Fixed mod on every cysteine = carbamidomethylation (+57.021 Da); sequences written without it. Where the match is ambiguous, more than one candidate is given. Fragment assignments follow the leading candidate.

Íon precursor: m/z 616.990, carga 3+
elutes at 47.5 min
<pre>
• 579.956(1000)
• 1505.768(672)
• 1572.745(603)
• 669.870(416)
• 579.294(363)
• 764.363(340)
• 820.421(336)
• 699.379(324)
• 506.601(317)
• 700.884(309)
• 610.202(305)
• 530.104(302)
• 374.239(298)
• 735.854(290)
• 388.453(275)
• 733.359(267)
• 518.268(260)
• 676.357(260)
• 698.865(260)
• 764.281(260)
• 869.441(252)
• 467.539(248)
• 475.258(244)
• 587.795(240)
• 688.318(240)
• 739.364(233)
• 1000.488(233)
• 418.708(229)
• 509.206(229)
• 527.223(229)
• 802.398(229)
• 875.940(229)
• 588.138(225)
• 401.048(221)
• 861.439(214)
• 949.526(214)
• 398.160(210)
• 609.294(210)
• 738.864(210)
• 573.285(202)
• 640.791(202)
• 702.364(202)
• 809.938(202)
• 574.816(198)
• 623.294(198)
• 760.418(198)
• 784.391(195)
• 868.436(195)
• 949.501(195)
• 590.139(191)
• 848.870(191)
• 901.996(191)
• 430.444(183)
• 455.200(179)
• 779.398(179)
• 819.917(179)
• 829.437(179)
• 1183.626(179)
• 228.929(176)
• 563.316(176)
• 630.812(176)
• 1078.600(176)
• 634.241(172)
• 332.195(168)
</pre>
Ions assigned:
mz,ion
699.379,y6
949.526,y8
475.258,y8^2+
669.870,y11^2+
819.917,y14^2+
868.436,y15^2+
579.294,y15^3+
1078.600,y9-H2O
1505.768,y13-H2O
735.854,b13-H2O^2+
820.421,y14^2+ M+1
Call: LPDGQEIFLHHNSLTK
Confidence: 90%
Modified residues: none | Molecular formula: C83H129N23O25 | Calculated monoisotopic mass: 1847.9530 Da | Bonds covered: 5 of 15 | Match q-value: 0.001

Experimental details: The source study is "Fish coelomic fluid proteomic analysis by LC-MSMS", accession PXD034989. The digesting enzyme was trypsin. Source instrument: timsTOF Pro.